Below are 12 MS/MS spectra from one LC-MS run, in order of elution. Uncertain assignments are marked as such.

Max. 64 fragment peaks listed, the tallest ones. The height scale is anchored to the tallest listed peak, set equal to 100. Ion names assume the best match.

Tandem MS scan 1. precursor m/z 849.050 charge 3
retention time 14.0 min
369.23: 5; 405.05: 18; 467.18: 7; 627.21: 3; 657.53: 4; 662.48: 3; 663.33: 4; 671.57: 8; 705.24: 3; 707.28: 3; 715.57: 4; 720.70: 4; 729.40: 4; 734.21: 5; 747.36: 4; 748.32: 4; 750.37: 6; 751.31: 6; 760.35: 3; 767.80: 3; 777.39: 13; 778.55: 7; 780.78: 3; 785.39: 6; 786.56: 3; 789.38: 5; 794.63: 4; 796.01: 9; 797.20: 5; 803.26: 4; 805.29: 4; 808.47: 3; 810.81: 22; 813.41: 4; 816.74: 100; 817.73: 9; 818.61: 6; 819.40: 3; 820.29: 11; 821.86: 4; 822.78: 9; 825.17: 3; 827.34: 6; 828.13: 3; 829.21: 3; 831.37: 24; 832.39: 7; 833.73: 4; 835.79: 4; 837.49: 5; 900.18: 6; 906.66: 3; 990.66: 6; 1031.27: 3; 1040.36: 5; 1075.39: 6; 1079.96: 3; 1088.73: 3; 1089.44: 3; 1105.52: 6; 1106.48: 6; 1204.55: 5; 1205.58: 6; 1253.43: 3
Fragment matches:
y6	747.36
y9	1105.52
y16++	906.66
b4	734.21
b5-NH3	831.37
b9-H3PO4	1106.48
a5	820.29
precursor-H3PO4+++	816.74
b5-NH3 13C	832.39
Peptide: (tmt)-S(ph)HAENPTASHVDNEYSQPPR (70%); alternatively (tmt)-SHAENPT(ph)ASHVDNEYSQPPR (10%); alternatively (tmt)-SHAENPTAS(ph)HVDNEYSQPPR (10%)
These differ only in where the modification sits.

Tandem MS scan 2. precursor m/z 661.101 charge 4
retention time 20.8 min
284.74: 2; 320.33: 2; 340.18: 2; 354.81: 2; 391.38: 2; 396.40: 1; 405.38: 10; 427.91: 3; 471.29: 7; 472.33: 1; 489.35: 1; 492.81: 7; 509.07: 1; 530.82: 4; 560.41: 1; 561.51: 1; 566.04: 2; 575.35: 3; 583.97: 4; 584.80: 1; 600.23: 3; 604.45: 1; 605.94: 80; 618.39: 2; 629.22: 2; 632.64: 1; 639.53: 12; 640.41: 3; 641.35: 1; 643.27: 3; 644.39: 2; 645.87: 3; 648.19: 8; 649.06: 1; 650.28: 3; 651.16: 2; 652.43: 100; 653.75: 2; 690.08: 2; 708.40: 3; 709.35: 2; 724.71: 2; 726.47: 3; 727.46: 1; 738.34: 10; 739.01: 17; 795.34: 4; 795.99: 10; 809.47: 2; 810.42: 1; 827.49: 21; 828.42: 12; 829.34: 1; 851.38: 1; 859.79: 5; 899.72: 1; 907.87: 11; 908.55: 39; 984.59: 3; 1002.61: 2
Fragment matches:
y8++	427.91
y14++	738.34
y14+++	492.81
y15++	795.34
y15+++	530.82
y17++	907.87
y17+++	605.94
b2	471.29
b5	726.47
b6	827.49
y6-NH3	643.27
b5-H2O	708.40
b4 or y18+++	639.53
b2 13C	472.33
b5-H2O 13C	709.35
b5 13C	727.46
b6 13C	828.42
Peptide: (tmt)-QIPASTPQNPATSQHPPPPPGHR (90%)
Formula: C113[13C]4H182N35[15N]O34; Monoisotopic mass: 2640.3724 Da

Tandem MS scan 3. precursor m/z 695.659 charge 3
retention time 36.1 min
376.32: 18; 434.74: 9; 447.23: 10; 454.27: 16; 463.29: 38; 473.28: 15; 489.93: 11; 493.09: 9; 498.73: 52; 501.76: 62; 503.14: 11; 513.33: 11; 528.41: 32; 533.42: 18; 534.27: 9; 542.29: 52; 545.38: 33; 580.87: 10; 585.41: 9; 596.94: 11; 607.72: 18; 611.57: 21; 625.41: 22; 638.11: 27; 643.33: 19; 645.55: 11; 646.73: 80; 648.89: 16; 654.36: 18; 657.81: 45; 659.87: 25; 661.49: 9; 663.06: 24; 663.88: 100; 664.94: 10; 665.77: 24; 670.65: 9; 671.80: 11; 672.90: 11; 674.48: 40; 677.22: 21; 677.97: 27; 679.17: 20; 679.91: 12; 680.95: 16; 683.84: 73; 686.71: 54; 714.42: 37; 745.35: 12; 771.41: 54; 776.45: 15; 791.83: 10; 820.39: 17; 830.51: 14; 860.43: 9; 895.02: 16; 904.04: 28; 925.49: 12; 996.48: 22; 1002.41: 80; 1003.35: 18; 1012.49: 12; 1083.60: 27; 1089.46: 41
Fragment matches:
y4	503.14
y6	745.35
y8	1002.41
y8++	501.76
y9	1089.46
y9++	545.38
y10++	580.87
y12++	657.81
y13++	686.71
b4	528.41
b5	585.41
b6	714.42
b7	771.41
b9	925.49
b9++	463.29
b10	996.48
b10++	498.73
b11	1083.60
b11++	542.29
b15++	791.83
b16++	860.43
b17++	904.04
b9-H2O++	454.27
b10-H2O++	489.93
b11-H2O++	533.42
y8 13C	1003.35
Peptide: (tmt)-GGALGEGPGASPC(cam)NQHSPY (99%)
Formula: C85[13C]4H134N25[15N]O30S; Monoisotopic mass: 2083.9584 Da

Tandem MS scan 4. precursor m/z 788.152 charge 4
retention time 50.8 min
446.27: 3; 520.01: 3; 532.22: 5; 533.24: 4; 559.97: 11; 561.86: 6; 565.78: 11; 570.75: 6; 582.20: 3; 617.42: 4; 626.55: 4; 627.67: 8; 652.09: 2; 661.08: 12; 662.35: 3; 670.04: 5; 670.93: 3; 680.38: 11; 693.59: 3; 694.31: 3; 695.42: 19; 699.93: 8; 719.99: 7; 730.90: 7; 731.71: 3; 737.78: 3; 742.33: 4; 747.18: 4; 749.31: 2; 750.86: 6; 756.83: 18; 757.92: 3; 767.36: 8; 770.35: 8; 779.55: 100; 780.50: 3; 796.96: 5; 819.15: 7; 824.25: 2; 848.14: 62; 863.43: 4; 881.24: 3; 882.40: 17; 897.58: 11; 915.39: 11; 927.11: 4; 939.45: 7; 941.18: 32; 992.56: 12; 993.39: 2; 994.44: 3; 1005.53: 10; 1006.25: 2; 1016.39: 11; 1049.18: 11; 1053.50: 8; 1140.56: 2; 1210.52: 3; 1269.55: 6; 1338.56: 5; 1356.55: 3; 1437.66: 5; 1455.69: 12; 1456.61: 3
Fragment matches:
y6	695.42
y9	992.56
y13++	730.90
y14++	779.55
y15++	848.14
y15+++	565.78
y16++	897.58
y17++	941.18
y18++	1005.53
y19++	1049.18
y21+++	756.83
b2	446.27
b4	680.38
b5	767.36
b6	882.40
b7	939.45
b8	1053.50
b9	1140.56
b10	1269.55
b11	1356.55
b12	1455.69
b13++	796.96
b4-H2O	662.35
b11-H2O	1338.56
b12-H2O	1437.66
y15-H2O+++ or y15-NH3+++	559.97
y9 13C	993.39
b12 13C	1456.61
Peptide: (tmt)-SESFSN(deam)GNSESVHPALQRPAEPQVPVR (95%)
Formula: C132[13C]4H214N39[15N]O46; Monoisotopic mass: 3148.5740 Da

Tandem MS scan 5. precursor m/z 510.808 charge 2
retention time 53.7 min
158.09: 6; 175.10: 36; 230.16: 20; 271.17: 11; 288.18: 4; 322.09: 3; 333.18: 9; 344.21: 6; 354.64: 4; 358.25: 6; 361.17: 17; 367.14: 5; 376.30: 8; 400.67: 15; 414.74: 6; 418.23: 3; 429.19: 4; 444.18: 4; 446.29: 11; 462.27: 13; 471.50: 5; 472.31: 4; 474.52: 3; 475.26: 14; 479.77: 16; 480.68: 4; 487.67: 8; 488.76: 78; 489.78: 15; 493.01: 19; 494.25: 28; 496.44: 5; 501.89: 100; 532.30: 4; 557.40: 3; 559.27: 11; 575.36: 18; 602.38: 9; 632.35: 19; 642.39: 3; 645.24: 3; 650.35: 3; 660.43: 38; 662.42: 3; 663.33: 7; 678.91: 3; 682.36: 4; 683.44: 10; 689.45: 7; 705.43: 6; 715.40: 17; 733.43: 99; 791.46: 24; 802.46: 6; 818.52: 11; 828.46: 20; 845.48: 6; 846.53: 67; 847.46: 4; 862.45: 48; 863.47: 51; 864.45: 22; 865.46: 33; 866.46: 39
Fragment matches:
y1	175.10
y2	288.18
y4	446.29
y5	559.27
y6	660.43
b1	361.17
b2	462.27
b3	575.36
b4	632.35
b5	733.43
b6	846.53
y1-NH3	158.09
y4-NH3	429.19
y6-H2O	642.39
b2-H2O	444.18
b3-H2O	557.40
b5-H2O	715.40
b6-H2O	828.46
a1	333.18
a5	705.43
a6	818.52
y2-NH3 or y5-H2O++	271.17
precursor-H2O++	501.89
b6 13C	847.46
Peptide: (tmt)-MTLGTLR (99%)
Formula: C41[13C]4H82N11[15N]O12S; Monoisotopic mass: 1019.6000 Da

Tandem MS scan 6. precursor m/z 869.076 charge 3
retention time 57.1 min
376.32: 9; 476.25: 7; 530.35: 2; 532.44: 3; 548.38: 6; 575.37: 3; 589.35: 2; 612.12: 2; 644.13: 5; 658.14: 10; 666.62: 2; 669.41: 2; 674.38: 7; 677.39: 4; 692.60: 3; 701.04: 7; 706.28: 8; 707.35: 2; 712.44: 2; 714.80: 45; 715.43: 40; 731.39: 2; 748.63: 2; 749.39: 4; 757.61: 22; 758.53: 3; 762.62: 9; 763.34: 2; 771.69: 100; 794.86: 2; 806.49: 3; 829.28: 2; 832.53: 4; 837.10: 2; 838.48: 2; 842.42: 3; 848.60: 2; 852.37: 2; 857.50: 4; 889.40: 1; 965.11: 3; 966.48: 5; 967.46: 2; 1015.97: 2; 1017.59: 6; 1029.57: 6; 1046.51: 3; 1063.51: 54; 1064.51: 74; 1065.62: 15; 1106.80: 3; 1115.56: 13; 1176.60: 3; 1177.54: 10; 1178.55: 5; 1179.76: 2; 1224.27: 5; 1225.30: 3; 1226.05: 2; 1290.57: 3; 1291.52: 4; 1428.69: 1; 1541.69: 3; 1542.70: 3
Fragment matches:
y1	376.32
y3	548.38
y4	677.39
y5	806.49
y7	1063.51
y7++	532.44
y8	1176.60
y9	1291.52
y10	1428.69
y10++	714.80
y16++	1015.97
b2	476.25
b3	575.37
b4	674.38
b5	731.39
b6	832.53
b8	1017.59
b9	1177.54
b10++	658.14
b12	1542.70
b12++	771.69
b15++	965.11
b16++	1029.57
b18++	1115.56
y7-NH3	1046.51
b9 13C	1178.55
Peptide: (tmt)-MDVVGTGQC(cam)HN(deam)IPC(cam)EEGDK(tmt) (95%)
Formula: C101[13C]8H175N27[15N]2O38S3; Monoisotopic mass: 2604.2024 Da

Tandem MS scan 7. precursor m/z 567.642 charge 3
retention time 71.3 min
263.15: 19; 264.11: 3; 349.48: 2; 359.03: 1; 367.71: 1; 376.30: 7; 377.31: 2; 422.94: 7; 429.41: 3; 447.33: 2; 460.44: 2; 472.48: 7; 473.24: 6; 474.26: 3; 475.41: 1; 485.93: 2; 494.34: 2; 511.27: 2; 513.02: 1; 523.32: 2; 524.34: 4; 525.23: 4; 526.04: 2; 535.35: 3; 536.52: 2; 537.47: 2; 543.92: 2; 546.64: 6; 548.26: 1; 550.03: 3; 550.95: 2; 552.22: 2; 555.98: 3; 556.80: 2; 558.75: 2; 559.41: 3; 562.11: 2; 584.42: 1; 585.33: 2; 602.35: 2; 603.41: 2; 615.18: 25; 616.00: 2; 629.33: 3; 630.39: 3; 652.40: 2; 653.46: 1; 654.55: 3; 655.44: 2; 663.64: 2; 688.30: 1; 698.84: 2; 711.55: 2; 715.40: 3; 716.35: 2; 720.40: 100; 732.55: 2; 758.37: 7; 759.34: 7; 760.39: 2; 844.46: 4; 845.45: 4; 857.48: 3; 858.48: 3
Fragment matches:
y2	263.15
y3	376.30
y5	629.33
y6	758.37
y7	857.48
y7++	429.41
b5	715.40
b6	844.46
b9++	615.18
b11++	720.40
Peptide: (tmt)-EAATLEVERPLPM(ox) (99%)
Formula: C71[13C]4H126N17[15N]O24S; Monoisotopic mass: 1699.9018 Da

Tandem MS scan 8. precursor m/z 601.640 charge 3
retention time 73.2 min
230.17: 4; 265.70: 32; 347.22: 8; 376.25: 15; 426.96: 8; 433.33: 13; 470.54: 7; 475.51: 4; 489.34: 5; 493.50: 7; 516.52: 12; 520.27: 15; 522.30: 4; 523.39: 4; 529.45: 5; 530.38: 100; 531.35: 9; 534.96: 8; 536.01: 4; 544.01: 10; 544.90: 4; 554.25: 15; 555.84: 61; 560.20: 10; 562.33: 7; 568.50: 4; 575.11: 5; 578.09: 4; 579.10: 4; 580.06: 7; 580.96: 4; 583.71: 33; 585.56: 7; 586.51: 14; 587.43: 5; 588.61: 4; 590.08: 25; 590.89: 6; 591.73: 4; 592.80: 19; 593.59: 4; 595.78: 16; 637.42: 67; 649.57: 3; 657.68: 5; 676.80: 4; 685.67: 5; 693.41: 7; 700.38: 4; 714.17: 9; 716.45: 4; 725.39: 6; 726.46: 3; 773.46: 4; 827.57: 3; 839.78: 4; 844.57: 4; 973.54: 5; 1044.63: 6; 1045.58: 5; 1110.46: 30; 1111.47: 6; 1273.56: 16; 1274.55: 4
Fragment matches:
y1	376.25
y2	433.33
y3	530.38
y3++	265.70
y4	693.41
y4++	347.22
b6++	520.27
b7	1110.46
b7++	555.84
b8	1273.56
b8++	637.42
b10++	714.17
b9-H2O++	676.80
precursor-H2O+++	595.78
y3 13C	531.35
b7 13C	1111.47
b8 13C	1274.55
Peptide: (tmt)-C(cam)EYLDEAYPGK(tmt) (85%)
Formula: C75[13C]8H125N15[15N]2O25S; Monoisotopic mass: 1801.8962 Da

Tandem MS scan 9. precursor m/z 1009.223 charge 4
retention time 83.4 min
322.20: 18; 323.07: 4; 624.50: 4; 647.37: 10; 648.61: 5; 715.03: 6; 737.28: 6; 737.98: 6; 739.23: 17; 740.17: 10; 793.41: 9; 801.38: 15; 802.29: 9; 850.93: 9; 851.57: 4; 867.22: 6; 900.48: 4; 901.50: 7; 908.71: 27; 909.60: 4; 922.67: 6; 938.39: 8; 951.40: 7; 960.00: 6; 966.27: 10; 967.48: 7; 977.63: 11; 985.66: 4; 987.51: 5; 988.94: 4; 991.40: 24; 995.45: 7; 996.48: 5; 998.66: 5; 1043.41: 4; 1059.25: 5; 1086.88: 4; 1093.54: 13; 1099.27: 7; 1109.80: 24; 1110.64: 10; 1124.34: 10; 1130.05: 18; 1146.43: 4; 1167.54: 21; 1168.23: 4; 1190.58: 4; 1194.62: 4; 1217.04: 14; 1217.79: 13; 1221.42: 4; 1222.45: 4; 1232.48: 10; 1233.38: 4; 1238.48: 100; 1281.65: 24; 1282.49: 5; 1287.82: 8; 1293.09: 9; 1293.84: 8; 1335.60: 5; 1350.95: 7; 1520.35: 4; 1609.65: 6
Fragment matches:
y2	322.20
y5	647.37
y14++	922.67
y15++	966.27
y17++	1059.25
y18++	1109.80
y19++	1167.54
y20++	1217.04
y25++	1520.35
b3	624.50
b4	739.23
b5	867.22
b6	995.45
b8	1221.42
b10++	737.28
b12++	851.57
b13++	908.71
b26+++	1130.05
b29+++	1238.48
y27-H2O+++ or y27-NH3+++	1093.54
b4 13C	740.17
b6 13C	996.48
b8 13C	1222.45
Peptide: (tmt)-YC(cam)ADQQPEN(deam)HEVDTSVSGAGC(cam)TTYK(tmt)EPLDFR (30%); alternatively (tmt)-YC(cam)ADQQPENHEVDTSVSGAGC(cam)TTYK(tmt)EPLDFR via the M+1 peak (15%); alternatively (tmt)-YC(cam)ADQQ(deam)PENHEVDTSVSGAGC(cam)TTYK(tmt)EPLDFR (10%)

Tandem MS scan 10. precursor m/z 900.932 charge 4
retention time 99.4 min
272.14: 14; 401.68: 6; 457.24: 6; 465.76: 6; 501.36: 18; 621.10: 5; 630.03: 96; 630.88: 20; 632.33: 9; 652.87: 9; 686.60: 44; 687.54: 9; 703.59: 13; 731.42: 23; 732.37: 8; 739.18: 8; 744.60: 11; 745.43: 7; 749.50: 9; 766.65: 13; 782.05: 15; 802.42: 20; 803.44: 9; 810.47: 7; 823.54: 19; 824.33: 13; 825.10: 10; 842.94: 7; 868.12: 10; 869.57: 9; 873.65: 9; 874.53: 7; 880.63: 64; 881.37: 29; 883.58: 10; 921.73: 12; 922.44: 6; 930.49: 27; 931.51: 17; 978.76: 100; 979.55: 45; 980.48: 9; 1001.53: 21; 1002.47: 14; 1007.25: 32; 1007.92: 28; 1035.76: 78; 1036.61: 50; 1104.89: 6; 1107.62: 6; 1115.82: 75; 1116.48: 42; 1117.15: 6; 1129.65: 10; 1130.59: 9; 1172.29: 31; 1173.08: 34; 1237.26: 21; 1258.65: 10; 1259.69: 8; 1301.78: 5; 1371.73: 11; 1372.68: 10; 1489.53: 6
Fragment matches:
y2	272.14
y13++	703.59
y17++	880.63
y19++	978.76
y19+++	652.87
y20++	1007.25
y21++	1035.76
y22++	1115.82
y23++	1172.29
y23+++	782.05
b4	632.33
b5	731.42
b6	802.42
b6++	401.68
b7	930.49
b7++	465.76
b8	1001.53
b8++	501.36
b9	1129.65
b10	1258.65
b10++	630.03
b11	1371.73
b11++	686.60
b16++	921.73
b5 13C	732.37
b6 13C	803.44
b7 13C	931.51
b8 13C	1002.47
b10 13C	1259.69
b11 13C	1372.68
Peptide: (tmt)-SLSDVAQAQELC(cam)GGPVPGEAPN(deam)GQGC(cam)LHPGDPR (70%); alternatively (tmt)-SLSDVAQAQELC(cam)GGPVPGEAPNGQ(deam)GC(cam)LHPGDPR (5%)
These differ only in where the modification sits.

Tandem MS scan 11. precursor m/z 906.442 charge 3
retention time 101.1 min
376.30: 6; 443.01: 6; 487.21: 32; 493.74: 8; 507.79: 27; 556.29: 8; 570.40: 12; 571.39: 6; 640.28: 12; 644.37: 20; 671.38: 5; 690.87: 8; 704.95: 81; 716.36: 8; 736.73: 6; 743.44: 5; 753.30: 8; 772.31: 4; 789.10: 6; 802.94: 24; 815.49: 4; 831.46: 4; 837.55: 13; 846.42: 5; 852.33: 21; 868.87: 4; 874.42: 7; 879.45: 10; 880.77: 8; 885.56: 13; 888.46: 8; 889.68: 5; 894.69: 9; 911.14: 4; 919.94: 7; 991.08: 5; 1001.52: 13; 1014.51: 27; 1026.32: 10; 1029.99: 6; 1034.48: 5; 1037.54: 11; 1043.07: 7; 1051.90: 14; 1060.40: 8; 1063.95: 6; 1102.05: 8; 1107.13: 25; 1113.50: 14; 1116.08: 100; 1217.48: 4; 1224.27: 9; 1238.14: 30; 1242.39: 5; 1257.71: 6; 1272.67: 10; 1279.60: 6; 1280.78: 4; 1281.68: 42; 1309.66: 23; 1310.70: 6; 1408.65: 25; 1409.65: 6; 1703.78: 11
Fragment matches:
y4	487.21
y6	716.36
y7	879.45
y9	1113.50
y11	1309.66
y15	1703.78
y15++	852.33
y20++	1102.05
b6	885.56
b7	1014.51
b7++	507.79
b8++	556.29
b10	1279.60
b10++	640.28
b11	1408.65
b11++	704.95
b12++	753.30
b13++	802.94
b14++	846.42
b15++	919.94
b16++	1001.52
b17++	1051.90
b18++	1116.08
b20++	1238.14
b21++	1281.68
b14-H2O++	837.55
b15-H2O++	911.14
b17-H2O++	1043.07
b18-H2O++	1107.13
b21-H2O++	1272.67
b10 13C	1280.78
y11 13C	1310.70
b11 13C	1409.65
Peptide: (tmt)-ERPGSEEPPAEPVSFYTQPFSH (99%)
Formula: C120[13C]4H178N29[15N]O39; Monoisotopic mass: 2716.2972 Da

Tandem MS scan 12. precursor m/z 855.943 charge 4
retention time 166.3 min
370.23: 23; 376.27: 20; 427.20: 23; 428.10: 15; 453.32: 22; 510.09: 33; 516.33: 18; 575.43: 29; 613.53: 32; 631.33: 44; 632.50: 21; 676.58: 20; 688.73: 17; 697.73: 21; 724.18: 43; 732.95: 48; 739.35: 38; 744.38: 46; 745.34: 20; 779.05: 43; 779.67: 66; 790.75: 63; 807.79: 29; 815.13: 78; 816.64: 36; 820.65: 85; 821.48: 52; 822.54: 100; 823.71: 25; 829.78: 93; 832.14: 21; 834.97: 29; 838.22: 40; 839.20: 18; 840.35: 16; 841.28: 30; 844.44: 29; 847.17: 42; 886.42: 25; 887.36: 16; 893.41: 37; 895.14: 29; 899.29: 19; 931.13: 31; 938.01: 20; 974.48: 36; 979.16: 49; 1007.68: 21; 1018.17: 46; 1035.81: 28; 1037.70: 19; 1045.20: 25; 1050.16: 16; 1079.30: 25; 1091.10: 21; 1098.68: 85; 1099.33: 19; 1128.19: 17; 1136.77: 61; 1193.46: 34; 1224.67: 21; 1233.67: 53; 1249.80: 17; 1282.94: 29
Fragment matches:
y4	516.33
y5	631.33
y6	744.38
y16++	979.16
y17++	1035.81
y18++	1079.30
y19++	1136.77
y20++	1193.46
y21++	1249.80
b5	739.35
b5++	370.23
b9++	575.43
b11++	676.58
b12++	732.95
b14++	847.17
b19+++	779.67
b20+++	822.54
b21++	1282.94
b22+++	893.41
b23+++	931.13
b15-H2O++ or y23+++	895.14
y5 13C	632.50
y6 13C	745.34
Peptide: (tmt)-HAVSDPSILDSLDLNEDEREVLIN(deam)NINR (70%); alternatively (tmt)-HAVSDPSILDSLDLNEDEREVLINN(deam)INR (15%); alternatively (tmt)-HAVSDPSILDSLDLNEDEREVLINNIN(deam)R (10%)
These differ only in where the modification sits.

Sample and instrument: The material is from Homo sapiens. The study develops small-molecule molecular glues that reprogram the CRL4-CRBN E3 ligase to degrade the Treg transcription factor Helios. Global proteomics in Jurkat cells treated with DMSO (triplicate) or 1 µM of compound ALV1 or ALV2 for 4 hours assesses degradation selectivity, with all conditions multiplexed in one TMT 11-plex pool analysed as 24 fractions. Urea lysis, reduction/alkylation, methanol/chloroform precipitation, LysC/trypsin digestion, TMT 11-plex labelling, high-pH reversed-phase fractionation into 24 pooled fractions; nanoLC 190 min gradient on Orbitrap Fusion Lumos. Sample details: run type: fraction series; strain: Jurkat; material: cells; health: T-cell acute lymphoblastic leukemia cell line; time: 4 hours; tmt channels: vehicle (DMSO) x3, ALV1 1 µM, ALV2 1 µM; fraction: 3. The protease used was trypsin. How were the spectra acquired? On Orbitrap Fusion Lumos, using CID. Low-resolution MS/MS; allow 0.5 m/z on fragment masses.